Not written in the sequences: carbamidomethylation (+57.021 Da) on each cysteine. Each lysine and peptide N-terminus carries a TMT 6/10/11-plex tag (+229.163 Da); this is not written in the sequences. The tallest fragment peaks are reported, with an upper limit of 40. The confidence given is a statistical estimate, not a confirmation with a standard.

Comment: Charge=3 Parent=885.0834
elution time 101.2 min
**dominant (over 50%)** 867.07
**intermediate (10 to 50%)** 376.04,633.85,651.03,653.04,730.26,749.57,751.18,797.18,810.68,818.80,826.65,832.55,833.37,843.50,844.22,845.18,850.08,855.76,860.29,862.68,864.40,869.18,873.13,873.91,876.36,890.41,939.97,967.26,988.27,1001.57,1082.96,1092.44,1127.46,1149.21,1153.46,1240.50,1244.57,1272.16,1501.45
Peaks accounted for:
- 376.04: y1
- 967.26: y6
- 1153.46: y7
- 730.26: b4
- 890.41: b5
- 751.18: b11++
- 844.22: b12++
- 1001.57: b15++
Peptide candidates:
* CPNECPGLDEVWGEEFEK 85%
Modified residues: only the fixed ones; Formula: C110[13C]8H175N25[15N]2O38S2; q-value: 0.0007; Organism: Homo sapiens; Cleavage: one end was not made by the enzyme; Stretches of unproven order: C1-E4, P6-V11, G13-E15, F16-E17

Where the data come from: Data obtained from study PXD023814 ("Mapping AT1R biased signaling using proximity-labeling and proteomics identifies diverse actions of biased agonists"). The sample was sourced from Homo sapiens. Experimental condition: material: cells (streptavidin-enriched proximity-labeled proteins); genotype: doxycycline-inducible AT1R-APEX overexpression; extract: biotin-streptavidin enrichment; method: TMT multiplexed labeling, Orbitrap. The sample was digested using trypsin. The technique used to fragment the peptides was CID. Fragment m/z values are accurate only to about 0.5.